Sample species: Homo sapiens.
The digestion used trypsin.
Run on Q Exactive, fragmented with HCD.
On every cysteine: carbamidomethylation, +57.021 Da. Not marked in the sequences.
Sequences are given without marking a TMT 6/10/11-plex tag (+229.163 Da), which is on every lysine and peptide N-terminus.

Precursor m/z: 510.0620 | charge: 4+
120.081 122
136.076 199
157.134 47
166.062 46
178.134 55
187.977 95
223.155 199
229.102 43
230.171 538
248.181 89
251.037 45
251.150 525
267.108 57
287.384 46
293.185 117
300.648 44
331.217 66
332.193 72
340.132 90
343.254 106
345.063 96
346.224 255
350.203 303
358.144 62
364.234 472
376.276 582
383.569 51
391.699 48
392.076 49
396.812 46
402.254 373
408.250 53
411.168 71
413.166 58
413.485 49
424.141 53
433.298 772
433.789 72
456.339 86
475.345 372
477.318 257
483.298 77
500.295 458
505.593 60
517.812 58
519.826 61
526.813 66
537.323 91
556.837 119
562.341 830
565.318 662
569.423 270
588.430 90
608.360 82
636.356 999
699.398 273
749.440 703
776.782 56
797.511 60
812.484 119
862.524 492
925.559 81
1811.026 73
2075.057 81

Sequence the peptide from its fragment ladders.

Charge 4+ and m/z 510.0620 put the neutral mass of the precursor at 2036.219 Da.

y series read C-terminus first; origin at water plus a proton (19.018):
y1 376.276: +357.258 = K(+229.16)
y2 433.298: +57.022 = G
y3 562.341: +129.043 = E
y4 699.398: +137.057 = H
y5 812.484: +113.086 = L/I
y6 925.559: +113.075 = L/I
The whole peptide (MH+) lies 1111.67 above the last y ion, matching residues left unassigned

b series, N-terminal residue first, counted from a proton (1.007):
b1 331.217: +330.210 = T with the terminal +229.16
b2 402.254: +71.037 = A
b3 565.318: +163.064 = Y
b4 636.356: +71.038 = A
b5 749.440: +113.084 = L/I
b6 862.524: +113.084 = L/I

From b 862.524, y 925.559 and the neutral mass: 250.15 = a gap that fits H + L/I (order open)

Reading, N- to C-terminus: TAYALL(250.15 Da)LLHEGK (unresolved stretches are given as masses). L = Leu or Ile.

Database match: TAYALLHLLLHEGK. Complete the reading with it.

The gap of 250.15 is HL, calculated 250.143.
The whole peptide comes to 2036.219 Da, against 2036.219 measured.

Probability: 0.99
Labelled peaks:
| m/z | ion |
|---|---|
| 636.356 | b4 |
| 562.341 | y3 |
| 433.298 | y2 |
| 749.440 | b5 |
| 565.318 | b3 |
| 376.276 | y1 |
| 230.171 | cleaved tag |
| 251.150 | internal LH |
| 862.524 | b6 |
| 364.234 | internal LLH |
| 500.295 | b7^2+ |
| 402.254 | b2 |
| 350.203 | y4^2+ |
| 699.398 | y4 |
| 477.318 | internal LLHL |
| 136.076 | immonium Y |
| 223.155 | internal LH-28 |
| 812.484 | y5 |
| 556.837 | b8^2+ |
| 537.323 | a3 |
| 608.360 | a4 |
| 925.559 | y6 |
| 331.217 | b1 |
| 519.826 | y7^2+ |
| 267.108 | internal HE |